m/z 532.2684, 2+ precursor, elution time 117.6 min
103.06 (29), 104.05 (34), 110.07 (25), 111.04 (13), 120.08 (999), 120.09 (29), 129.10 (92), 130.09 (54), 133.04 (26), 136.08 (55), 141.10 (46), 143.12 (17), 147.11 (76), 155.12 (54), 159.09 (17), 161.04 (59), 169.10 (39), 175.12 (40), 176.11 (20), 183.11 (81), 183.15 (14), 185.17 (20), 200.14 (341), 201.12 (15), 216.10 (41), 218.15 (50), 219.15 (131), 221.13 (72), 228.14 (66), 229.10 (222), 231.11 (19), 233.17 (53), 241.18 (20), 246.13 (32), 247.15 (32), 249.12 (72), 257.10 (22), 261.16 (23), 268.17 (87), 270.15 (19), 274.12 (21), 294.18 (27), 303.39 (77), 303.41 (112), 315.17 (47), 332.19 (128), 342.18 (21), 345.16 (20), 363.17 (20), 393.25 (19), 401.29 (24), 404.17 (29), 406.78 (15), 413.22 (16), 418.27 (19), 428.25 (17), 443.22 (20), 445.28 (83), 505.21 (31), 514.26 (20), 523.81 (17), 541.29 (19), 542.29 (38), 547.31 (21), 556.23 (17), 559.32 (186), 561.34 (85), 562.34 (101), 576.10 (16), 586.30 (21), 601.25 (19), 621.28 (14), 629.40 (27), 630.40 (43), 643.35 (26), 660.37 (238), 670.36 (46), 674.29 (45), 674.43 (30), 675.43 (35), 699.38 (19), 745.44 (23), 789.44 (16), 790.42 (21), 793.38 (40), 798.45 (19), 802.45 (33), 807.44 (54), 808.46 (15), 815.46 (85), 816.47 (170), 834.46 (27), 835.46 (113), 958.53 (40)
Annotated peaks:
147.11: y(1) +K
218.15: y(2) +A
332.19: y(3) +N
445.28: y(4) +I
559.32: y(5) +N
660.37: y(6) +T
807.44: y(7) +F
257.10: b(2) +C[Pyro-carbamidomethyl]I
404.17: b(3) +F
505.21: b(4) +T
129.10: y(1)-H2O
130.09: y(1)-NH3
200.14: y(2)-H2O
201.12: y(2)-NH3
315.17: y(3)-NH3
428.25: y(4)-NH3
542.29: y(5)-NH3
643.35: y(6)-NH3
789.44: y(7)-H2O
790.42: y(7)-NH3
601.25: b(5)-H2O
229.10: a(2)
216.10: int TN
221.13: int FT-CO
228.14: int NI
231.11: int FT-H2O
233.17: int IF-CO
249.12: int FT
261.16: int IF
342.18: int NIN
345.16: int FTN-H2O
363.17: int FTN
413.22: int NINA
120.08: F immonium
Interpretation: C[Pyro-carbamidomethyl]IFTNINAK, more likely than not, 75%

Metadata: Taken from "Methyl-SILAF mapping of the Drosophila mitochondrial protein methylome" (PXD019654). Sample origin: Drosophila melanogaster. Cleaved with trypsin. Dissociation method: HCD.